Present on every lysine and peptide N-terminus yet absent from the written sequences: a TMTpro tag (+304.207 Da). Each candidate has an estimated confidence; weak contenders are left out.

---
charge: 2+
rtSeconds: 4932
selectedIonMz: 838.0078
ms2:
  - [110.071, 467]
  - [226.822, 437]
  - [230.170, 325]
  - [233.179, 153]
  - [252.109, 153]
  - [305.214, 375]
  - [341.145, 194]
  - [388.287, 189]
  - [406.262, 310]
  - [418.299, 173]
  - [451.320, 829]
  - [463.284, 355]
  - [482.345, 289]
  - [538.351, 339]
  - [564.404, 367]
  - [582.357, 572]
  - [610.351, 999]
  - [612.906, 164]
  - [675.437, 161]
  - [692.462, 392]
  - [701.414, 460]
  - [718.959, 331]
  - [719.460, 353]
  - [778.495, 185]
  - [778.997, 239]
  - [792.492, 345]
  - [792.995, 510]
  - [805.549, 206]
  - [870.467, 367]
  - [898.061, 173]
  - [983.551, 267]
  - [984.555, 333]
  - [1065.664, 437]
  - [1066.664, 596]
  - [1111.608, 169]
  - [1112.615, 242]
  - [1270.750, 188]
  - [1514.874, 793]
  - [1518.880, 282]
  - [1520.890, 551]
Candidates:
  TGFPYIQLK: 99%
Molecular formula: C68[13C]14H129N13[15N]4O19
Calculated monoisotopic mass: 1674.0002 Da
Precursor mass error: +0.5 ppm
Intensity explained: 41%
Cleavages seen: 7 of 8
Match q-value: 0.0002
Order not fixed by the main ion series: P4-Y5
Fragment ions: 610.351: b(3); 451.320: y(1); 582.357: a(3); 1065.664: y(6); 692.462: y(3); 305.214: tag ion; 564.404: y(2); 870.467: b(5); 463.284: b(2); 406.262: b(1); 983.551: b(6); 805.549: y(4); 1111.608: b(7); 675.437: y(3)-NH3

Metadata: The proteins were cleaved with trypsin. Tandem mass spectra were obtained on Orbitrap Fusion Lumos.